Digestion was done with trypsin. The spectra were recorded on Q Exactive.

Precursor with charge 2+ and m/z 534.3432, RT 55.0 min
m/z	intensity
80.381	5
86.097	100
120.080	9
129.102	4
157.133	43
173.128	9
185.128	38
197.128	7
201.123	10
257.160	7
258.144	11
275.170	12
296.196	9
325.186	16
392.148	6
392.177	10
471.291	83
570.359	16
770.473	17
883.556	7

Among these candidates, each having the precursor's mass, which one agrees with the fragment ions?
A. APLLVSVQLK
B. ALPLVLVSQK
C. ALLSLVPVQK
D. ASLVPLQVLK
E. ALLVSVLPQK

Answer: C

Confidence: 0.99
Fragment matches: 86.097 imm(L/I), 129.102 y1-18, 157.133 a2, 173.128 int LS-28, 185.128 b2, 197.128 int VP, 201.123 int LS, 257.160 y2-18, 258.144 y2-17, 275.170 y2, 296.196 int VPV, 325.186 int PVQ, 471.291 y4, 570.359 y5, 770.473 y7, 883.556 y8